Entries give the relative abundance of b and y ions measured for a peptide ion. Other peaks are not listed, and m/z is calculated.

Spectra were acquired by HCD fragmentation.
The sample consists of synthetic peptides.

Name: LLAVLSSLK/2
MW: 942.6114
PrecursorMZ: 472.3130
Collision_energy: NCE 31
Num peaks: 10
147.113 4 y1
227.175 29 b2
260.197 4 y2
298.213 9 b3
347.229 4 y3
434.261 11 y4
547.345 20 y5
646.413 19 y6
717.451 100 y7
830.535 18 y8

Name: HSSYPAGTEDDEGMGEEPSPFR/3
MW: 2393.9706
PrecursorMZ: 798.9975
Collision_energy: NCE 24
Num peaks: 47
175.119 5 y1
225.098 4 b2
302.166 20 y5 2+
312.130 2 b3
322.187 1 y2
350.656 2 b7 2+
366.687 1 y6 2+
401.180 2 b8 2+
419.240 25 y3
459.719 1 y8 2+
475.194 33 b4
506.272 8 y4
525.240 5 y9 2+
553.750 5 y10 2+
580.728 2 b11 2+
603.325 100 y5
618.272 2 y11 2+
643.283 20 b6
645.249 4 b12 2+
673.760 14 b13 2+
700.305 7 b7
732.367 39 y6
733.299 1 y13 2+
739.280 4 b14 2+
767.791 5 b15 2+
801.353 13 b8
832.312 5 b16 2+
861.410 15 y7
896.834 3 b17 2+
912.373 2 y17 2+
918.432 83 y8
930.395 10 b9
960.899 7 y18 2+
1045.422 7 b10
1049.472 11 y9
1106.494 25 y10
1160.449 11 b11
1235.536 4 y11
1289.492 13 b12
1346.513 32 b13
1350.563 3 y12
1465.590 4 y13
1477.554 9 b14
1534.575 3 b15
1594.633 1 y14
1663.618 3 b16
1792.660 4 b17

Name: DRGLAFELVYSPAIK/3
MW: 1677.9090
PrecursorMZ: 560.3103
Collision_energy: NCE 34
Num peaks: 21
147.113 6 y1
260.197 10 y2
272.135 1 b2
330.677 3 b6 2+
331.234 3 y3
339.695 2 y6 2+
389.229 3 y7 2+
395.198 8 b7 2+
428.287 53 y4
442.241 5 b4
451.740 4 b8 2+
513.278 32 b5
515.319 35 y5
660.346 38 b6
678.382 93 y6
777.451 38 y7
789.389 100 b7
890.535 11 y8
902.473 43 b8
1001.541 7 b9
1019.577 2 y9

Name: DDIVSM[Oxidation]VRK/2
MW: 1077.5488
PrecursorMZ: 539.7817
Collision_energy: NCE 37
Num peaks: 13
147.113 7 y1
231.061 50 b2
303.214 7 y2
318.679 8 y5 2+
344.145 42 b3
368.213 10 y6 2+
402.282 10 y3
424.755 7 y7 2+
443.214 3 b4
549.318 10 y4
636.350 100 y5
735.418 79 y6
848.502 8 y7

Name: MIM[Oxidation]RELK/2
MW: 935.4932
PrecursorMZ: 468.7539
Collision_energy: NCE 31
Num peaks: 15
147.113 86 y1
245.132 39 b2
260.197 90 y2
339.159 21 b5 2+
346.692 8 y5 2+
389.239 3 y3
392.167 3 b3
395.701 3 b6 2+
403.234 46 y6 2+
545.341 18 y4
548.268 10 b4
677.311 80 b5
692.376 100 y5
790.395 49 b6
805.460 42 y6

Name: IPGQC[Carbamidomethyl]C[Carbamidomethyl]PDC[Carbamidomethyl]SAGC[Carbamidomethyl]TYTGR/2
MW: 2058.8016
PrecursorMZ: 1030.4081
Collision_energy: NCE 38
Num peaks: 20
175.119 18 y1
211.144 5 b2
232.140 17 y2
268.166 4 b3
333.188 25 y3
396.224 10 b4
496.251 20 y4
597.299 15 y5
672.769 9 y12 2+
757.330 11 y6
814.351 35 y7
885.388 28 y8
972.420 35 y9
973.866 21 y17 2+
1088.396 4 b9
1132.451 67 y10
1247.478 12 y11
1344.531 100 y12
1504.561 19 y13
1664.592 9 y14

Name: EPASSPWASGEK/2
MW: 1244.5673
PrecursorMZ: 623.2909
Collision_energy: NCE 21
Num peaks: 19
147.113 3 y1
276.155 1 y2
333.177 7 y3
339.166 5 y6 2+
385.172 1 b4
387.693 6 y7 2+
420.209 13 y4
431.209 4 y8 2+
472.204 2 b5
474.725 3 y9 2+
491.246 13 y5
510.243 12 y10 2+
558.770 5 y11 2+
677.325 4 y6
774.378 100 y7
861.410 32 y8
913.405 1 b9
948.442 13 y9
1019.479 8 y10

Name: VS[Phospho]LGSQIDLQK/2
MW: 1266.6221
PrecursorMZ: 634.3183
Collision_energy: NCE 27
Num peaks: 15
147.113 24 y1
267.074 13 b2
275.171 14 y2
388.255 18 y3
416.232 3 y7 2+
437.180 2 b4
444.743 6 y8 2+
501.285 4 y9 2+
503.282 39 y4
616.366 35 y5
744.425 26 y6
831.457 30 y7
888.479 100 y8
1001.563 24 y9
1168.561 6 y10

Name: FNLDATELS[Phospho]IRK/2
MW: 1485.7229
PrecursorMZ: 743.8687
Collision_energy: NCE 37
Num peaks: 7
147.113 15 y1
262.119 100 b2
303.214 8 y2
375.203 6 b3
416.298 14 y3
490.230 5 b4
1112.535 3 y9

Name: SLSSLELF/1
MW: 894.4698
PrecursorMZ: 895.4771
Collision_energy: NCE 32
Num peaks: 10
166.086 20 y1
201.123 100 b2
279.170 22 y2
288.155 41 b3
375.187 19 b4
408.213 5 y3
488.271 16 b5
521.297 2 y4
617.314 22 b6
730.398 3 b7

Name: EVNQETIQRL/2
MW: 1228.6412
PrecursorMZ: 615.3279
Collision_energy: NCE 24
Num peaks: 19
132.102 1 y1
229.118 25 b2
288.203 51 y2
343.161 12 b3
416.262 71 y3
444.251 7 y7 2+
471.220 10 b4
501.272 65 y8 2+
529.346 45 y4
549.781 16 b9 2+
550.807 5 y9 2+
600.262 17 b5
630.393 100 y5
701.310 5 b6
759.436 86 y6
814.394 4 b7
887.495 36 y7
942.453 4 b8
1001.537 71 y8

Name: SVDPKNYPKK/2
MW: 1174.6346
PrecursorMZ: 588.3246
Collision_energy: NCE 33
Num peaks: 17
147.113 16 y1
187.108 30 b2
275.208 5 y2
302.135 21 b3
372.261 19 y3
389.235 4 y6 2+
437.761 100 y7 2+
495.274 16 y8 2+
535.324 7 y4
544.809 2 y9 2+
641.325 4 b6
649.367 17 y5
777.462 10 y6
804.389 12 b7
874.515 67 y7
989.541 25 y8
1029.536 2 b9

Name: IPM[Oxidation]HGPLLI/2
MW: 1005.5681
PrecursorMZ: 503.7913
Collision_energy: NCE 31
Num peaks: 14
132.102 29 y1
211.144 6 b2
245.186 42 y2
325.160 34 b6 2+
381.702 42 b7 2+
438.244 6 b8 2+
447.249 17 y8 2+
495.238 6 b4
552.260 15 b5
649.313 50 b6
649.403 3 y6
762.397 100 b7
875.481 20 b8
893.491 23 y8

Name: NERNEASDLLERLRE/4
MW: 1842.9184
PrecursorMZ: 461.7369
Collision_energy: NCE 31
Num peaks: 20
148.060 2 y1
244.093 2 b2
287.177 4 y4 2+
322.143 5 b5 2+
351.698 2 y5 2+
377.544 1 y9 3+
400.194 3 b3
408.240 9 y6 2+
417.246 1 y3
464.782 34 y7 2+
514.237 4 b4
522.296 26 y8 2+
534.285 19 y13 3+
565.812 100 y9 2+
577.299 17 y14 3+
601.330 26 y10 2+
643.279 8 b5
665.852 2 y11 2+
714.317 1 b6
722.873 2 y12 2+